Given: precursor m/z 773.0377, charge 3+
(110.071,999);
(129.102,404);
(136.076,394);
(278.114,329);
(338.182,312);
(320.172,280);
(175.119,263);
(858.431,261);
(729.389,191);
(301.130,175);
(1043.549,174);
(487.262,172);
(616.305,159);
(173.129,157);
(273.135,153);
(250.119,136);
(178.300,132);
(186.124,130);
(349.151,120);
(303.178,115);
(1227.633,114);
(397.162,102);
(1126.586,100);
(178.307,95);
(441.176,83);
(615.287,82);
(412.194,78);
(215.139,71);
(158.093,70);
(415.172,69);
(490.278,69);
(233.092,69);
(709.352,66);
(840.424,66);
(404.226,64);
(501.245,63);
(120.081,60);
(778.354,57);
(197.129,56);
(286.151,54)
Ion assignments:
y1+ +R: 175.119
y2+ +Q: 303.178
y3+ +T: 404.226
b3+ +SLH: 338.182
b4+ +Y: 501.245
b5+ +N: 615.287
b6+ +Y: 778.354
y1-NH3+: 158.093
y2-NH3+: 286.151
y4-CH4SO+: 487.262
y5-CH4SO+: 616.305
y6-CH4SO+: 729.389
y7-CH4SO+: 858.431
y9-CH4SO+: 1043.549
b3-H2O+: 320.172
a2+: 173.129
internal GK: 186.124
internal LT-H2O: 197.129
internal LT: 215.139
internal YN-CO: 250.119
internal HY-CO: 273.135
internal YN: 278.114
internal HY: 301.130
internal NYA: 349.151
internal HYN: 415.172
internal YNY: 441.176
imm(H): 110.071
imm(Y): 136.076
Likeliest peptide: SLHYNYALTM(+15.99)GKEIEM(+15.99)TQR
Reliability: 90%
PTMs: oxidation on M10 and oxidation on M16; Molecular formula: C99H157N27O33S2; Theoretical neutral mass: 2316.0879 Da; Precursor mass error: +1.5 ppm; Share of listed intensity explained: 79%; Bonds covered: 7 of 18; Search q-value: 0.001; Neutral mass: 2316.091 Da

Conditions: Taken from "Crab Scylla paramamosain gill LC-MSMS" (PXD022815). The specimen is from Scylla paramamosain. The digestion used trypsin. Precursors were fragmented using HCD; instrument: Orbitrap Fusion Lumos.